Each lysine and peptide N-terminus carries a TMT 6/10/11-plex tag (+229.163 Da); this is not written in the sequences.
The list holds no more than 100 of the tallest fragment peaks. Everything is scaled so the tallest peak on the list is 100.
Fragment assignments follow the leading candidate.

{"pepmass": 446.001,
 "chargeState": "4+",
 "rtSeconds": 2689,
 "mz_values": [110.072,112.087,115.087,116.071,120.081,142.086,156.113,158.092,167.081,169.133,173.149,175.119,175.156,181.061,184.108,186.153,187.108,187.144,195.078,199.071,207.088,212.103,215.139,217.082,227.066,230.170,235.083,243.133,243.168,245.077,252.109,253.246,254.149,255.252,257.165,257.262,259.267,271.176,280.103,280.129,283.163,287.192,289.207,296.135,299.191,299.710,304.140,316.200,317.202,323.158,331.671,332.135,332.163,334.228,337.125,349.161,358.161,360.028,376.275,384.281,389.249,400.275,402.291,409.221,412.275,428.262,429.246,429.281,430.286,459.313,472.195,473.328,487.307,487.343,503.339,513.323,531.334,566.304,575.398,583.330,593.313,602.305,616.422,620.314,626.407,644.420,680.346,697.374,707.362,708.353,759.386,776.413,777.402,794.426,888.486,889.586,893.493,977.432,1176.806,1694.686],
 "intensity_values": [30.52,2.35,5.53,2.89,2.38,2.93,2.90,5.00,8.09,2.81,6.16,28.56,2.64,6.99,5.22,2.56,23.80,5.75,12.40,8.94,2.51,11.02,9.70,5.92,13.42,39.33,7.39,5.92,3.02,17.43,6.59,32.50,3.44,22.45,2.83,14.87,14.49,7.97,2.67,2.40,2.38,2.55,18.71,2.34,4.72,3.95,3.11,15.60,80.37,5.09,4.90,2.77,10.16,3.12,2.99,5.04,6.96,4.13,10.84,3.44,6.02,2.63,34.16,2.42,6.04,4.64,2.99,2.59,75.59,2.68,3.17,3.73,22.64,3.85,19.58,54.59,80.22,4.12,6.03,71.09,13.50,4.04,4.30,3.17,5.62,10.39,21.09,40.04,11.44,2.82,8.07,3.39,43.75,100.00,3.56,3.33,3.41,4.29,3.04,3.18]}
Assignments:
| m/z | ion |
|---|---|
| 175.119 | y1 +R |
| 389.249 | y3 +TI |
| 583.330 | y5 +HG |
| 697.374 | y6 +N |
| 794.426 | y7 +P |
| 893.493 | y8 +V |
| 317.202 | b1 +S |
| 430.286 | b2 +L |
| 531.334 | b3 +T |
| 644.420 | b4 +L |
| 888.486 | b6 +ED |
| 158.092 | y1-17 |
| 271.176 | y2-17 |
| 428.262 | y4-18 |
| 429.246 | y4-17 |
| 566.304 | y5-17 |
| 283.163 | y5-18^2 |
| 680.346 | y6-17 |
| 776.413 | y7-18 |
| 777.402 | y7-17 |
| 412.275 | b2-18 |
| 513.323 | b3-18 |
| 626.407 | b4-18 |
| 289.207 | a1 |
| 402.291 | a2 |
| 503.339 | a3 |
| 616.422 | a4 |
| 184.108 | PN-28 internal |
| 187.144 | LT-28 internal |
| 212.103 | PN internal |
| 215.139 | LT internal |
| 217.082 | ED-28 internal |
| 227.066 | ED-18 internal |
| 243.133 | LE internal |
| 245.077 | ED internal |
| 252.109 | NH internal |
| 296.135 | HGT internal |
| 349.161 | PNH internal |
| 358.161 | LED internal |
| 409.221 | HGTI internal |
| 620.314 | PNHGTI internal |
| 110.072 | immonium H |
| 112.087 | immonium R-17 |
| 230.170 | cleaved tag |
Likeliest peptide: SLTLEDVPNHGTIR
P(correct): 99%
Modified residues: only the fixed ones
Formula: C74[13C]4H130N21[15N]O25
Monoisotopic mass: 1779.9682 Da
Intensity explained: 71%
Bond coverage: 10 of 13
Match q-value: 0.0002

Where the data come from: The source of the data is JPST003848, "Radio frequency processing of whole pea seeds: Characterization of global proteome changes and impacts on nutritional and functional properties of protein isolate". Species: Lathyrus oleraceus subsp. oleraceus. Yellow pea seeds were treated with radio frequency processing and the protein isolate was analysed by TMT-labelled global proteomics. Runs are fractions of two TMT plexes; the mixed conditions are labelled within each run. Sample conditions: material: seed protein isolate. Proteins were proteolysed with trypsin. These spectra were measured on Q Exactive.